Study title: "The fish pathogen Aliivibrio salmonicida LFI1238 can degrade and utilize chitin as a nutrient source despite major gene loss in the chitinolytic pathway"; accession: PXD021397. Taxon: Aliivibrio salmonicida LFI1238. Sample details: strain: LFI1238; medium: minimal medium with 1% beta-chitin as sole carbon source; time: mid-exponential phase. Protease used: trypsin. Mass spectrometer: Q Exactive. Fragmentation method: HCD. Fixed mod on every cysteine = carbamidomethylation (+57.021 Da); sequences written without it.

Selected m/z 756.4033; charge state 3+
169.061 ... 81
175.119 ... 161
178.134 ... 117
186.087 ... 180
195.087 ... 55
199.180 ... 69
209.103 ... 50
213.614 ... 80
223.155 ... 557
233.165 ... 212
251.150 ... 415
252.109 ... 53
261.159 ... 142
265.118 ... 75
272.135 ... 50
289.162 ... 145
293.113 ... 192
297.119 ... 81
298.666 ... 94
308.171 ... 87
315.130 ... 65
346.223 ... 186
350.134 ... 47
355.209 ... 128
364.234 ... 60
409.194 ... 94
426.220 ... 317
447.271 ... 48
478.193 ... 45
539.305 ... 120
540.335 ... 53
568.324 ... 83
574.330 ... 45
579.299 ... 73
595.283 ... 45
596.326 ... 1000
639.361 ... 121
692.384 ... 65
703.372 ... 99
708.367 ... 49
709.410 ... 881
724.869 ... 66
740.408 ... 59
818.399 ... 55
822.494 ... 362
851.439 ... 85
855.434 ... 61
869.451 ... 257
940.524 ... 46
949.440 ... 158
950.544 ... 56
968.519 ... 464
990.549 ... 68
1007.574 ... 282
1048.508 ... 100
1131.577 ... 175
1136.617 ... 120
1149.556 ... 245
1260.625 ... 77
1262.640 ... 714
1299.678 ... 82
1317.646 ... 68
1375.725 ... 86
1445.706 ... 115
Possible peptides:
1. LFLGHATEVYEGQIIGIHNR	99%
Formula: C103H159N29O29 | Calculated mass: 2266.1859 Da | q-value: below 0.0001 | Protein match: Large ribosomal subunit assembly factor BipA (bipA, B6EGQ8) | Residues: 514-533 | Order not fixed by the main ion series: L1-F2, L3-H5
Peak annotations:
y1+ 175.12
y2+ 289.16
y3+ 426.22
y3++ 213.61
y4+ 539.31
y5+ 596.33
y5++ 298.67
y6+ 709.41
y6++ 355.21
y7+ 822.49
y8+ 950.54
y9+ 1007.57
y10+ 1136.62
y11+ 1299.68
b2+ 261.16
b5+ 568.32
b6+ 639.36
b7+ 740.41
b8+ 869.45
b9+ 968.52
b10+ 1131.58
b11+ 1260.63
b12+ 1317.65
b13+ 1445.71
y2-NH3+ 272.14
y3-NH3+ 409.19
y5-NH3+ 579.30
y6-NH3+ 692.38
y9-NH3+ 990.55
b8-H2O+ 851.44
a2+ 233.17
a9+ 940.52
int. GQ 186.09
int. GH 195.09
int. HA 209.10
int. IH-CO 223.16
int. IH 251.15
int. HN 252.11
int. YE-CO 265.12
int. YE 293.11
int. EGQ-H2O 297.12
int. LGH 308.17
int. EGQ 315.13
int. YEG 350.13
int. YEGQ 478.19